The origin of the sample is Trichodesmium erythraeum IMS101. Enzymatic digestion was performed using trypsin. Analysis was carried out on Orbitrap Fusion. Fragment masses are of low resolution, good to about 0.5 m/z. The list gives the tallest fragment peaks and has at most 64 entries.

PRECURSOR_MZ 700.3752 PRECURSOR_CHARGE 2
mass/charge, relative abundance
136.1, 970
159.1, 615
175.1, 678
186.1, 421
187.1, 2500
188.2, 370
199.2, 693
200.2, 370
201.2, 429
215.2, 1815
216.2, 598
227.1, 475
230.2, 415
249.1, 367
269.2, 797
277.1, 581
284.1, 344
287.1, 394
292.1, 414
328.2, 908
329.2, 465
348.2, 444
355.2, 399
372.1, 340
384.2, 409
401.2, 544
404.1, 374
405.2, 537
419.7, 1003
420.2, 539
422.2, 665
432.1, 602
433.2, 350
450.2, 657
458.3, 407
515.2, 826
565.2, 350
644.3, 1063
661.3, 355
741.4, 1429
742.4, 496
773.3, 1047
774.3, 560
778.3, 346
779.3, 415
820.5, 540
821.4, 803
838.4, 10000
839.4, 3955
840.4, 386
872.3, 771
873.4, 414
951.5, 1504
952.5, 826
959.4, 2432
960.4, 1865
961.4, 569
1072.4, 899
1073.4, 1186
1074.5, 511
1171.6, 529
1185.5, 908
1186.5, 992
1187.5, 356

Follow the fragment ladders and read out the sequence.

Precursor m/z = 700.3752, charge = 2+, neutral mass = 1398.736 Da.

y ladder, read from the C-terminal end, beginning with water plus a proton (19.018):
y1 175.1: +156.1 = R
y3 401.2: +226.1 = a gap that could be E + P, or L/I + L/I
y4 515.2: +114.0 = N
y5 644.3: +129.1 = E
y6 773.3: +129.0 = E
y7 872.3: +99.0 = V
y8 959.4: +87.1 = S
y9 1072.4: +113.0 = L/I
y10 1185.5: +113.1 = L/I
Beyond the last y ion, up to the whole peptide (MH+): 214.2 = a gap that could be D + V, or L/I + T

b ladder as read from the N-terminus, with a proton (1.007) as the base:
b2 215.2: +214.2 = a gap that could be D + V, or L/I + T
b3 328.2: +113.0 = L/I

Putting the steps together: {214.2}LLSVEEN{226.1}R. This is not a full sequence. Read L as L or I.

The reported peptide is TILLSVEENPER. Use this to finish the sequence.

- TI: calculated 214.132, observed 214.2
- PE: calculated 226.095, observed 226.1
Peptide mass: 1398.735 Da (calculated).

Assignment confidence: firm, 99%
Identified fragments:
| m/z | ion |
|---|---|
| 175.1 | y1 |
| 187.1 | a2 |
| 215.2 | b2 |
| 287.1 | y2-NH3 |
| 328.2 | b3 |
| 384.2 | y3-NH3 |
| 401.2 | y3 |
| 515.2 | y4 |
| 644.3 | y5 |
| 773.3 | y6 |
| 774.3 | y6 M+1 |
| 872.3 | y7 |
| 873.4 | y7 M+1 |
| 959.4 | y8 |
| 960.4 | y8 M+1 |
| 1072.4 | y9 |
| 1185.5 | y10 |